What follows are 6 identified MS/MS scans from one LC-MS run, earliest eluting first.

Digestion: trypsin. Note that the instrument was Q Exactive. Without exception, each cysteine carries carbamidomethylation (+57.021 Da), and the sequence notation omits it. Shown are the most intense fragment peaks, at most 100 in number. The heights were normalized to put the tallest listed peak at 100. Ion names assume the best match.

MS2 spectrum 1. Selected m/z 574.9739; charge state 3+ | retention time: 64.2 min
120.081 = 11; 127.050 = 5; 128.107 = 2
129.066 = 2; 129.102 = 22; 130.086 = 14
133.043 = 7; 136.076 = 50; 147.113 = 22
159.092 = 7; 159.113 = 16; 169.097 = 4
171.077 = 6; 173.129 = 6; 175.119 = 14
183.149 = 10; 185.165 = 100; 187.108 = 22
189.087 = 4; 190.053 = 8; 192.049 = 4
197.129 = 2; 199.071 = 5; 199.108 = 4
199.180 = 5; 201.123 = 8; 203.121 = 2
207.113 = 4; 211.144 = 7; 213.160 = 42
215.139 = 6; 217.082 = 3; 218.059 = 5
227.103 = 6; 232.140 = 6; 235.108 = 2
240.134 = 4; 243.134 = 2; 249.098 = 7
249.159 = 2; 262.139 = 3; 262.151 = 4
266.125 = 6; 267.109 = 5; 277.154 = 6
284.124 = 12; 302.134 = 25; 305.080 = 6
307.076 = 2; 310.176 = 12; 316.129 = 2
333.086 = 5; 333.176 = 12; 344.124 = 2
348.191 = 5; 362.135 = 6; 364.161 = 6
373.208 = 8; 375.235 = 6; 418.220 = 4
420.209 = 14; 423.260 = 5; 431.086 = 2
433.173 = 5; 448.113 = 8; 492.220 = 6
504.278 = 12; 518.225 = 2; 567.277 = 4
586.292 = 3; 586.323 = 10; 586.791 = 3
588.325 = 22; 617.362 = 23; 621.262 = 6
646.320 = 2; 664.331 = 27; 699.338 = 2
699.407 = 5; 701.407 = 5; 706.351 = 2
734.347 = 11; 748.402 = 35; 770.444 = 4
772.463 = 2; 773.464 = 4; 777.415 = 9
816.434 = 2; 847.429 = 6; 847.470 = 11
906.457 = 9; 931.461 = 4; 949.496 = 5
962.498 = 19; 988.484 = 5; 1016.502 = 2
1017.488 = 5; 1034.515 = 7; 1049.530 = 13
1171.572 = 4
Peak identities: y1 +K = 147.113; y3 +GE = 333.176; y4 +S = 420.209; y5 +F = 567.277; y6 +P = 664.331; y7 +L = 777.415; y8 +E = 906.457; y9 +Q = 1034.515; y10 +H = 1171.572; y10++ = 586.292; y12++ +PE = 699.338; b2 +VI = 213.160; y1-H2O = 129.102; y1-NH3 = 130.086; y6-H2O = 646.320; y9-H2O = 1016.502; y9-NH3 = 1017.488; a2 = 185.165; int. PEH = 364.161; int. PEHQ = 492.220; int. PFSGE = 518.225; int. PEHQE = 621.262; int. PEHQEL = 734.347; immonium F = 120.081; y10++ 13C = 586.791
Call: VILPEHQELPFSGEK
Confidence: almost certain, 99%
Likely interfering peptide: ESYAIYIYK/2 at m/z 575.30, with b2 = 217.082; y2 = 310.176; y3 = 423.260; y4 = 586.323; y5 = 699.407; y6 = 770.444

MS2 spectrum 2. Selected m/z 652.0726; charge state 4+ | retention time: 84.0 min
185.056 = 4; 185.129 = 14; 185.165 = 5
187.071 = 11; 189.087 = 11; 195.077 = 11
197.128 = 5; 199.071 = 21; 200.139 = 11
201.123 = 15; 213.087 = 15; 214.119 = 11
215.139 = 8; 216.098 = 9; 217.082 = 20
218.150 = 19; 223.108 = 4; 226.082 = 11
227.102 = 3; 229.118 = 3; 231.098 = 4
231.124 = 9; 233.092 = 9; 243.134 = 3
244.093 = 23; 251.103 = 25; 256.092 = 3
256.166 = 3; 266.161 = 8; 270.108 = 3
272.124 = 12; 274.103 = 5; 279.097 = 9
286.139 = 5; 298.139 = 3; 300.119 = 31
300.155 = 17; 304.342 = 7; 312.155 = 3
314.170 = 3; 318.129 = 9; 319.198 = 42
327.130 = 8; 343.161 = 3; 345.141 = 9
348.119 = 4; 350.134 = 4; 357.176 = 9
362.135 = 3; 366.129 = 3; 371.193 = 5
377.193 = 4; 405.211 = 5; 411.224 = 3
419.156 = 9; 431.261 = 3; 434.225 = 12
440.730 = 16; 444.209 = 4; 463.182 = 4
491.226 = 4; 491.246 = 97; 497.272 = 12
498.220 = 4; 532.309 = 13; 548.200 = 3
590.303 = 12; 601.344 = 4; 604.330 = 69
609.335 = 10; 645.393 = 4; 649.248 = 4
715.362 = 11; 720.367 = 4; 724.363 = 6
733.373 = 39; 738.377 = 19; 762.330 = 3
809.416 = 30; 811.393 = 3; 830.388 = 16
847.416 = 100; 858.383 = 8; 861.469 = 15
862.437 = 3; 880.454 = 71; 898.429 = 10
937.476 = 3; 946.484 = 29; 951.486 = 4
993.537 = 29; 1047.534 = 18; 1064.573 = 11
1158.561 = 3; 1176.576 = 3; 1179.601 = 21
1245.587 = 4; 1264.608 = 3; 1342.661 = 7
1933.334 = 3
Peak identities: y2 +AK = 218.150; y3 +T = 319.198; y4 +D = 434.225; y5 +G = 491.246; y6 +L = 604.330; y7 +E = 733.373; y8 +N = 847.416; y9 +V = 946.484; y10 +T = 1047.534; y11 +E = 1176.576; b2 +KH = 266.161; b5 +ETL = 609.335; b6 +E = 738.377; b7 +A = 809.416; b7++ = 405.211; b8 +A = 880.454; b8++ = 440.730; b9 +I = 993.537; b9++ = 497.272; b10 +A = 1064.573; b11 +D = 1179.601; b11++ = 590.303; b12 +Y = 1342.661; y2-H2O = 200.139; y2-NH3 = 201.123; y11-H2O = 1158.561; y12-H2O = 1245.587; b3-H2O = 377.193; b6-H2O = 720.367; b8-H2O = 862.437; int. AI = 185.129; int. AD = 187.071; int. SE-CO = 189.087; int. TL-H2O = 197.128; int. SE-H2O = 199.071; int. ET-H2O = 213.087; int. VN = 214.119; int. TL = 215.139; int. NE-CO = 216.098; int. SE = 217.082; int. YS-CO = 223.108; int. NE-H2O = 226.082; int. ET = 231.098; int. YS-H2O = 233.092; int. LE = 243.134; int. NE = 244.093; int. YS = 251.103; int. GDT-H2O = 256.092; int. AAI = 256.166; int. EAA = 272.124; int. GDT = 274.103; int. DY = 279.097; int. LGD = 286.139; int. SET-H2O = 300.119; int. IAD = 300.155; int. LEA = 314.170; int. SET = 318.129; int. VNE = 343.161; int. GDTA = 345.141; int. DYS-H2O = 348.119; int. ADY = 350.134; int. NEL = 357.176; int. DYS = 366.129; int. AIAD = 371.193; int. ETVN = 444.209
Call: KHETLEAAIADYSETVNELGDTAK
Confidence: almost certain, 99%

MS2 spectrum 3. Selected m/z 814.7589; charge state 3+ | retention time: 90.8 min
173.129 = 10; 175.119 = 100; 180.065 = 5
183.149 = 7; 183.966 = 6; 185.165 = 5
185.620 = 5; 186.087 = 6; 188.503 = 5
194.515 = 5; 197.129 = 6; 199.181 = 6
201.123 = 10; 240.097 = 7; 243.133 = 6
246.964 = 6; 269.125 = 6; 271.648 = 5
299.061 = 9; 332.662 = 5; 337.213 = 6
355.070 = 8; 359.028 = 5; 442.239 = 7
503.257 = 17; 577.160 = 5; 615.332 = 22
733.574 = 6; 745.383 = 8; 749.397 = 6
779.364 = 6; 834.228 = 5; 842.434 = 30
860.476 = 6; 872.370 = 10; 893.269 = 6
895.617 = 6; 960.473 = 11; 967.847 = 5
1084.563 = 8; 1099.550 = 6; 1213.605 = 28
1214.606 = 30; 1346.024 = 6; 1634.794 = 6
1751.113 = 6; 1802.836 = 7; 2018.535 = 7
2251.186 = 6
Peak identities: y1 +R = 175.119; y4 +QAE = 503.257; y6 +LE = 745.383; y8 +SQ = 960.473; y10++ +LR = 615.332; b4 = 442.239; b8 = 842.434; b10 +LE = 1084.563; b11 +E = 1213.605; y9-NH3 = 1099.550; int. EI = 243.133; b11 13C = 1214.606
Call: RVGEIASELEELRSQLEQAER
Confidence: highly likely, 90%

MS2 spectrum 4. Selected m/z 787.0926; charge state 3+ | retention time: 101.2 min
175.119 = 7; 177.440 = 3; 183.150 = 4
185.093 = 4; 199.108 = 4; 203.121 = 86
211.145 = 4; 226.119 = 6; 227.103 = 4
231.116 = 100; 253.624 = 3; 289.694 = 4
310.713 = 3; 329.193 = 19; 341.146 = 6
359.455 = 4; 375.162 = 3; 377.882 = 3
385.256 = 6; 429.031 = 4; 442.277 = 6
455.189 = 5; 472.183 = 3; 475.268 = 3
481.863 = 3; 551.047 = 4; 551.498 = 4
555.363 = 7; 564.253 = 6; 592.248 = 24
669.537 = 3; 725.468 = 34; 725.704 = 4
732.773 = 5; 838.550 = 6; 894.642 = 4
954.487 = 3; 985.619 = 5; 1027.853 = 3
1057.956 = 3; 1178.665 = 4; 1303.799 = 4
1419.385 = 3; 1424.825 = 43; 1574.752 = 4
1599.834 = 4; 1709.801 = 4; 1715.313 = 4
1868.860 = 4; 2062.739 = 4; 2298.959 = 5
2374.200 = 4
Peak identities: y1 +R = 175.119; y3 +GP = 329.193; y4 +I = 442.277; y5 +L = 555.363; y7 +GL = 725.468; y8 +I = 838.550; y9 +F = 985.619; y13 = 1424.825; b2 +VM = 231.116; a2 = 203.121; int. IP-CO = 183.150; int. PE-CO = 199.108; int. IP = 211.145; int. PQ = 226.119; int. PE = 227.103; int. PQD = 341.146; int. PQDN = 455.189; int. PQDNH = 592.248
Call: VMIPQDNHPEVNFIGLLIGPR
Confidence: highly likely, 90%

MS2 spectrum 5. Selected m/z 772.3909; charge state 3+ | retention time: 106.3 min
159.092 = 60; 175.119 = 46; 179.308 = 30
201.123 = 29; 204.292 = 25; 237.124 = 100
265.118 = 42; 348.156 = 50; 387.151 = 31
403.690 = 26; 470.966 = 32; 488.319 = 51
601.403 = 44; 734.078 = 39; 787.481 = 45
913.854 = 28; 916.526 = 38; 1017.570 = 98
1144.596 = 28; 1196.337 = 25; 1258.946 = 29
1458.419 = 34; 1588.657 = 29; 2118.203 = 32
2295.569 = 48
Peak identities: y1 +R = 175.119; y4 +SLL = 488.319; y5 +I = 601.403; y6 +W = 787.481; y7 +E = 916.526; y8 +T = 1017.570; b2 +TY = 265.118; b3-H2O = 348.156; a2 = 237.124; int. IS = 201.123; int. PSSD = 387.151; immonium W = 159.092
Call: TYTFSAPSSDLQTEWISLLR
Confidence: highly likely, 90%

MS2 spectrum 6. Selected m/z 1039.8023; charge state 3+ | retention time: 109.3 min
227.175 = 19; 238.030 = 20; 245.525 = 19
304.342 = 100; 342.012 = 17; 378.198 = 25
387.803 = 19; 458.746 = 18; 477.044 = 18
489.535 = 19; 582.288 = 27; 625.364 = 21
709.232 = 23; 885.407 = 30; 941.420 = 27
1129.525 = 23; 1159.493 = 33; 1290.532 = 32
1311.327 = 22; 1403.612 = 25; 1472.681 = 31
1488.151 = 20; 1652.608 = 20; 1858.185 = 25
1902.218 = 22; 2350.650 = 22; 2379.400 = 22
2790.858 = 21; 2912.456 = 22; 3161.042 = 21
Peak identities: y4 = 378.198; y6 +GF = 582.288; y9 +TEE = 941.420; y11 +SM = 1159.493; y12 +M = 1290.532; y13 +L = 1403.612; b8 = 885.407; b10 +MI = 1129.525; b14 = 1472.681
Call: ARVDDAQEMINSAANQLMSMTEEGFGSSK
Confidence: highly likely, 90%